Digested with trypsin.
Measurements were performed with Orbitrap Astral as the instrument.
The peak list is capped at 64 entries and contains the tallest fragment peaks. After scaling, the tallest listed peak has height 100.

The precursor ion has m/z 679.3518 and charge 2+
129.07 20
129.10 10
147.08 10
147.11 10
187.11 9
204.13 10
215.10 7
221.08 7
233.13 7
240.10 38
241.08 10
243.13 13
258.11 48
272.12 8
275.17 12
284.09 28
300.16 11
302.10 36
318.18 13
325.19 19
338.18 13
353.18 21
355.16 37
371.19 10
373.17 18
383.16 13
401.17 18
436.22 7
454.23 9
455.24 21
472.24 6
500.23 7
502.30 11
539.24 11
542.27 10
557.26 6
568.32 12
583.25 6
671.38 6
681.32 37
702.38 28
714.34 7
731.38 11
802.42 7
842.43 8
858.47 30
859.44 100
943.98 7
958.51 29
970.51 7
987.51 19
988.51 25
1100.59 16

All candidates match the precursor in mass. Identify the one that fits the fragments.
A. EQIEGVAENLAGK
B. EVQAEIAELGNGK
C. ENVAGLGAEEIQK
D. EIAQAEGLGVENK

A. b and y ions matched in the spectrum: 12 for A, 4 for B, 2 for C and 2 for D.

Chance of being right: 99%
Labelled peaks: y1-H2O at 129.10; y1 at 147.11; y2-NH3 at 187.11; y2 at 204.13; b2-H2O at 240.10; b2-NH3 at 241.08; b2 at 258.11; y3 at 275.17; IEG internal at 300.16; b3-H2O at 353.18; b3 at 371.19; a4 at 472.24; b4 at 500.23; y5 at 502.30; b5-H2O at 539.24; b5 at 557.26; y7 at 702.38; y9 at 858.47; y10 at 987.51; y11 at 1100.59